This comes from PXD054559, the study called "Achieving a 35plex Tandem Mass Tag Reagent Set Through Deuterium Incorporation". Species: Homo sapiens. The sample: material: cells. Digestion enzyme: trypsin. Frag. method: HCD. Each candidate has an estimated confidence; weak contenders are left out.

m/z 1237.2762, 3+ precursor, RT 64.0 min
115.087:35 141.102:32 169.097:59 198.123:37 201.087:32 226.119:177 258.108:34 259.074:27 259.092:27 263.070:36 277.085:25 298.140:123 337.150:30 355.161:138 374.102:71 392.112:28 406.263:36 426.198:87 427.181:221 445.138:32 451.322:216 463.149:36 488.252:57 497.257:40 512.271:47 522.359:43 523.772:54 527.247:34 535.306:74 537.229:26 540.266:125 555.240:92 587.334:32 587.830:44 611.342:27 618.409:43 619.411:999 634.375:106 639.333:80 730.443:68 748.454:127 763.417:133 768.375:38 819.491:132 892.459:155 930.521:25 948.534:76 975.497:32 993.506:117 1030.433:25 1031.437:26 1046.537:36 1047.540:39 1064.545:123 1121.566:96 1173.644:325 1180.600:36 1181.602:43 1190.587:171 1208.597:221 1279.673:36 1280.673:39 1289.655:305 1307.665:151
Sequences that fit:
* [TMTpro]-TEVEETAGSVPAEELVEM[Oxidation]DAEPQEAEPAK[TMTpro] (99%)
Elemental formula: C145[13C]14H255N33[15N]4O61S | Calculated monoisotopic mass: 3708.8061 Da | Mass error: +0.2 ppm | Explained intensity: 91% | Bonds covered: 17 of 28 | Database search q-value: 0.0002 | Species: Homo sapiens | Order not shown by the fragments: P11-E21, P22-Q23
Labelled peaks: internal PA-CO (141.102) | internal PA (169.097) | internal PQ-CO (198.123) | internal AE (201.087) | internal PQ (226.119) | internal QE (258.108) | internal EM[Oxidation]-H2O (259.074) | internal EE (259.092) | internal M[Oxidation]D (263.070) | internal EM[Oxidation] (277.085) | internal PAE (298.140) | internal EPQ-H2O (337.150) | internal EPQ (355.161) | internal EM[Oxidation]D-H2O (374.102) | internal EM[Oxidation]D (392.112) | b1 (406.263) | internal AEPQ (426.198) | internal PAEE (427.181) | y1 (451.322) | internal EM[Oxidation]DA (463.149) | y2 (522.359) | b2 (535.306) | internal PAEEL (540.266) | internal PQEAE (555.240) | y3 (619.411) | b3 (634.375) | internal PAEELV (639.333) | y4-H2O (730.443) | y4 (748.454) | b4 (763.417) | y5 (819.491) | b5 (892.459) | y6-H2O (930.521) | y6 (948.534) | b6-H2O (975.497) | b6 (993.506) | b7-H2O (1046.537) | b7-H2O M+1 (1047.540) | b7 (1064.545) | b8 (1121.566) | y8 (1173.644) | a9 (1180.600) | a9 M+1 (1181.602) | b9-H2O (1190.587) | b9 (1208.597) | a10 (1279.673) | a10 M+1 (1280.673) | b10-H2O (1289.655) | b10 (1307.665)